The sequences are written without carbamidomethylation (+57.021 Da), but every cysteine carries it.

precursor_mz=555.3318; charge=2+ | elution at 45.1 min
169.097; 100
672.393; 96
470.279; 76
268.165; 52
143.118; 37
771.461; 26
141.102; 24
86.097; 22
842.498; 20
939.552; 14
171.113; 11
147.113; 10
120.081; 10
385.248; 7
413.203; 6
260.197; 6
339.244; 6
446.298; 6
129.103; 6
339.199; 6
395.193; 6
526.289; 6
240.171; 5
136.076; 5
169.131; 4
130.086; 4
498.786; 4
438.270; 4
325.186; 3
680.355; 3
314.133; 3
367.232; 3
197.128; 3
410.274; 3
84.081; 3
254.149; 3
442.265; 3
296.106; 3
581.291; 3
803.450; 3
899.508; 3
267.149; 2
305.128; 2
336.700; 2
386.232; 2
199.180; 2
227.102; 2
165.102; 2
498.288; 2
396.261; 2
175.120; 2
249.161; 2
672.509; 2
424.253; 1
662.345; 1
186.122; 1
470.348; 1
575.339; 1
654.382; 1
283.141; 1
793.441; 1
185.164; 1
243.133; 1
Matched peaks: {"84.081": "imm. K-NH3", "86.097": "imm. L/I", "129.103": "y1-H2O", "130.086": "y1-NH3", "141.102": "internal PA-CO", "143.118": "a2", "147.113": "y1", "169.097": "internal PA", "171.113": "b2", "197.128": "internal VP", "227.102": "internal PE", "240.171": "a3", "260.197": "y2", "268.165": "b3", "314.133": "internal PES", "336.700": "y6^2+", "339.199": "b4", "386.232": "y7^2+", "410.274": "a5", "413.203": "internal VPES", "438.270": "b5", "446.298": "y4", "470.279": "y9^2+", "526.289": "internal PESVL", "575.339": "y5", "581.291": "internal PAVPES", "654.382": "y6-H2O", "672.393": "y6", "771.461": "y7", "842.498": "y8", "939.552": "y9"}
ID: GLPAVPESVLK
ID confidence: very strong, 99%
PTMs: none; Monoisotopic mass: 1108.6492 Da; Precursor error: -0.1 ppm; Bond coverage: 8 of 10; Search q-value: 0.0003; Protein's organism: Psylliodes chrysocephalus; Observed mass: 1108.649 Da; Residues the ladder does not order: G1-L2, S8-V9

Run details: Organism: Psylliodes chrysocephalus. The sample: material: whole body, adult females (pool of 4). The digesting enzyme was trypsin. The peptide ions were fragmented by HCD; the mass spectrometer was Q Exactive.